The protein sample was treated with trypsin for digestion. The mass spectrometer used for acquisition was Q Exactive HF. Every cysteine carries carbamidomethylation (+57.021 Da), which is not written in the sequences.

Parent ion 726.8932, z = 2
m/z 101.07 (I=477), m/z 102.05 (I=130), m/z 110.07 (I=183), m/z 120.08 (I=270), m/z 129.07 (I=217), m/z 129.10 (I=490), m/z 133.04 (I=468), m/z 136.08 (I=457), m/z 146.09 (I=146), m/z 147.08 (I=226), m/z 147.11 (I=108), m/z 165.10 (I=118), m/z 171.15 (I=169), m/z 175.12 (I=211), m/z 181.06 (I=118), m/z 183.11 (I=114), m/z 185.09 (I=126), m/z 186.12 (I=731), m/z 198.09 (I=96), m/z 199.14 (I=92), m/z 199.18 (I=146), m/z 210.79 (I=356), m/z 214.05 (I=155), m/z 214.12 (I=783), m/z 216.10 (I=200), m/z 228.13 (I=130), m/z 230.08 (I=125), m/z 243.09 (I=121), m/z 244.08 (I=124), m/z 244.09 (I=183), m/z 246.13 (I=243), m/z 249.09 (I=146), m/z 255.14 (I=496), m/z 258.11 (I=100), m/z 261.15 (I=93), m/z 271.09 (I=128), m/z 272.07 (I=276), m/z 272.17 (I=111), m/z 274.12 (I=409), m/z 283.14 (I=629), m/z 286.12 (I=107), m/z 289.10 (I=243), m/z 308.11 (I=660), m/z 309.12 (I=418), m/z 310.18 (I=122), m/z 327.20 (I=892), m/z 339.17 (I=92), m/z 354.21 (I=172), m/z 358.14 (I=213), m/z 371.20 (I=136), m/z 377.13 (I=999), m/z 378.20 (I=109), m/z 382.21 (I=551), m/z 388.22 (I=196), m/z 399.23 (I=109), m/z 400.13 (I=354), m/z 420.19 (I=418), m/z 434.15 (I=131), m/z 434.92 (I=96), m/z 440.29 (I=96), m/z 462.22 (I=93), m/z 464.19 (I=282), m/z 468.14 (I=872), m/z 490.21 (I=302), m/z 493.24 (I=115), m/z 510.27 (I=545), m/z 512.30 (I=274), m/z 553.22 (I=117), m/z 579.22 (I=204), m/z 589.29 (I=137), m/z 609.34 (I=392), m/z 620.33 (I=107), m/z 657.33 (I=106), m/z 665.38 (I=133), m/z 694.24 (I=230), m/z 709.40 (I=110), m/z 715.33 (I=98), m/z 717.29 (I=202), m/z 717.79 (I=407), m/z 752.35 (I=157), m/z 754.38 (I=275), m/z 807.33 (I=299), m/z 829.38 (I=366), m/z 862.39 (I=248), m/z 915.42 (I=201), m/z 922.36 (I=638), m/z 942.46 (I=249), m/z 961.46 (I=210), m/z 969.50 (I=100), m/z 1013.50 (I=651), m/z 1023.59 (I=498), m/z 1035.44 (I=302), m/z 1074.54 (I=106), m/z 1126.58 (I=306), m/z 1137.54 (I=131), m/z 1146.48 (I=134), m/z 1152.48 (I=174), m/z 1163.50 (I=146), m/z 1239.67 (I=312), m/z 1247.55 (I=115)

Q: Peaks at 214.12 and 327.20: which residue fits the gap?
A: Difference 113.08, in line with leucine or isoleucine (L/I) (residue mass 113.08).

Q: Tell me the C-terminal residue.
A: Lysine, written K.

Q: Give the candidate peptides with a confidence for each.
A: NVLIAINESQHSK
Estimated confidence: very strong, 99%

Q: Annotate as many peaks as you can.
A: imm. Q at 101.07, imm. E at 102.05, imm. H at 110.07, y1-H2O at 129.10, y1 at 147.11, a2 at 186.12, b2 at 214.12, b3-NH3 at 310.18, b3 at 327.20, y3 at 371.20, b4 at 440.29, y11^2 at 620.33, y6 at 715.33, y7 at 829.38, y8 at 942.46, y9 at 1013.50, y10 at 1126.58, y11 at 1239.67